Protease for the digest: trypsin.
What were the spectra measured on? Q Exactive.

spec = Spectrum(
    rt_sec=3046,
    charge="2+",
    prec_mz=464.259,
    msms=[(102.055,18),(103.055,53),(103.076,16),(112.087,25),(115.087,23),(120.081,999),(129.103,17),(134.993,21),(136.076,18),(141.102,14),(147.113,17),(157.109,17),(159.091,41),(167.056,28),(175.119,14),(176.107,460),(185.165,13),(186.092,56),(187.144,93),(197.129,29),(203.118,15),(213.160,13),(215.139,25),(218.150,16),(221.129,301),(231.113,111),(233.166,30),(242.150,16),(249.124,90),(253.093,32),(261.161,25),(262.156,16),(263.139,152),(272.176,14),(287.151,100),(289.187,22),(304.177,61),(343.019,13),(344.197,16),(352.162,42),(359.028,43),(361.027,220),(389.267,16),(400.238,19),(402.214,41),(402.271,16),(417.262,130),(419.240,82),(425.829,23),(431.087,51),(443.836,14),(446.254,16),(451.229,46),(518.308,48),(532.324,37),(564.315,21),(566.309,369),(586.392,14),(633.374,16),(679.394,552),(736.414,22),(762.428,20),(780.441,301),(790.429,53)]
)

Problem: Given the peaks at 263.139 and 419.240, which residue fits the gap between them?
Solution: Taking the difference yields 156.101, in agreement with arginine (R), residue mass 156.101.

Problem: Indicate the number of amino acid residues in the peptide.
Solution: Residues: 7.

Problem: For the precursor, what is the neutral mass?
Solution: 926.503 Da; that is (m/z − 1.00728) times 2.

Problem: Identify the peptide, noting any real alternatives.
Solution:
#1 FTLFRPF - 99%

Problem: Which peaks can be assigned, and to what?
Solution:
ion	m/z
immonium R-NH3	112.087
immonium F	120.081
TL-CO internal	187.144
TL-H2O internal	197.129
TL internal	215.139
a2	221.129
b2-H2O	231.113
LF-CO internal	233.166
b2	249.124
LF internal	261.161
y2	263.139
FR internal	304.177
b3-H2O	344.197
y3-NH3	402.214
LFR internal	417.262
y3	419.240
TLFR internal	518.308
y4	566.309
y5	679.394
b6	762.428
y6	780.441

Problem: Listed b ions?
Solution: b2 and b6.

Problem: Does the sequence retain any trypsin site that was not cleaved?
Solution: None were missed.

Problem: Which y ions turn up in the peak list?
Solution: y2, y3, y4, y5 and y6.

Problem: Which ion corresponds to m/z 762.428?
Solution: What appears at m/z 762.428 is b6, namely the first 6 residues (FTLFRP), charge 1+.